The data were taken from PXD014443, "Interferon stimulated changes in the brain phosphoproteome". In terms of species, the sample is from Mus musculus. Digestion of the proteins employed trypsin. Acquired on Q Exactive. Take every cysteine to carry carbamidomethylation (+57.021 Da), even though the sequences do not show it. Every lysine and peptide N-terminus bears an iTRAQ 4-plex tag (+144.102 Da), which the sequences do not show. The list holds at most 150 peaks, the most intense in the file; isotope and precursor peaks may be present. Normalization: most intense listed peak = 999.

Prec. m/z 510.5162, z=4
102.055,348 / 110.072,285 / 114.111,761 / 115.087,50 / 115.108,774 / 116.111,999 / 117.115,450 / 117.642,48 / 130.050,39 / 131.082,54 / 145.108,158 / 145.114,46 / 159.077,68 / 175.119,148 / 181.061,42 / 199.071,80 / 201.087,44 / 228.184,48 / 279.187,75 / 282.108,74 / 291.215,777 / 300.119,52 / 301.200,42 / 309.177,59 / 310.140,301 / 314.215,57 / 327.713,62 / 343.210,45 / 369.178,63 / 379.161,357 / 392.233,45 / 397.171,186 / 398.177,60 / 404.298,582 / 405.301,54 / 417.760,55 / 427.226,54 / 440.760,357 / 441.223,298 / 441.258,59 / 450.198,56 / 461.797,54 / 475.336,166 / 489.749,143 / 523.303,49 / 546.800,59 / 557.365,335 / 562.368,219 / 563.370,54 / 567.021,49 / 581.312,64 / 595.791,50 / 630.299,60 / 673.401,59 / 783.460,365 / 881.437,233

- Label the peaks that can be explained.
  y1 = 291.215 | y2 = 404.298 | y3 = 475.336 | y4 = 562.368 | b5 = 881.437 | b5++ = 441.223 | b6++ = 489.749 | b8++ = 595.791 | y5-H2O = 673.401 | b3-H3PO4 = 557.365 | b3-H3PO4++ = 279.187 | b4-H3PO4++ = 327.713 | b5-H3PO4 = 783.460 | b5-H3PO4++ = 392.233 | b6-H3PO4++ = 440.760 | b8-H3PO4++ = 546.800 | b9-H2O++ = 630.299 | SA-CO internal = 131.082 | SA internal = 159.077 | AE internal = 201.087 | PDS-H2O internal = 282.108 | PDS internal = 300.119 | PPD internal = 310.140 | PPDS internal = 397.171 | immonium E = 102.055 | cleaved tag = 145.108 | tag reporter = 114.111 | tag reporter = 115.108 | tag reporter = 116.111 | tag reporter = 117.115 | PPDS internal 13C = 398.177 | y2 13C = 405.301 | b6-H3PO4++ 13C = 441.258 | y4 13C = 563.370

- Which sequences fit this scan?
  KAS(+79.97)PEPPDSAESALK, 0.99